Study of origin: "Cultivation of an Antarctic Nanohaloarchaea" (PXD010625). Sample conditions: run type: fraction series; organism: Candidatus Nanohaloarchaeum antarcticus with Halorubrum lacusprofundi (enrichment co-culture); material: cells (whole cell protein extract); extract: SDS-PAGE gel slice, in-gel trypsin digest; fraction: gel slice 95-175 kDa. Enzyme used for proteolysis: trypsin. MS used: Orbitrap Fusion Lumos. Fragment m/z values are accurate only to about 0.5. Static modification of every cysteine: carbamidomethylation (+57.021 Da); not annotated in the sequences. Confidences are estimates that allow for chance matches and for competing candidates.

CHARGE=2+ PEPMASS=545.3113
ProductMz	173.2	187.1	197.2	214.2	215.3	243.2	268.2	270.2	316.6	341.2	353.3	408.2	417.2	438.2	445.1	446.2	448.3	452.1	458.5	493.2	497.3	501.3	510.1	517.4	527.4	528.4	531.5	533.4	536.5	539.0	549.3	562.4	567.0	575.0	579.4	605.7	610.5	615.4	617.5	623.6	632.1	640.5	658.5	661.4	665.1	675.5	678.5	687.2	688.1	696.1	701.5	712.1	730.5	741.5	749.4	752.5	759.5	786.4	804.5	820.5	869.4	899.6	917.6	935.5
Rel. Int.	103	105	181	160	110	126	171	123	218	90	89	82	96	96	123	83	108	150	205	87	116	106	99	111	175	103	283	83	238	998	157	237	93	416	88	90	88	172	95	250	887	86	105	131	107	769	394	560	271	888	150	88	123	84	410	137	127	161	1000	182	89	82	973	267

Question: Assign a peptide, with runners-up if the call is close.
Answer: ATLELNSITK
Confidence: 99%

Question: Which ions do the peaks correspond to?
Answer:
  173.2 b2
  268.2 b3-18
  448.3 y4
  536.5 p-18^2+
  562.4 y5
  658.5 y6-17
  675.5 y6
  804.5 y7
  899.6 y8-18
  917.6 y8

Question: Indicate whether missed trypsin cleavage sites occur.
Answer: No missed sites.

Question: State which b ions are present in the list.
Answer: b2.

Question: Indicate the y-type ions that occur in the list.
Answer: y4, y5, y6, y7 and y8.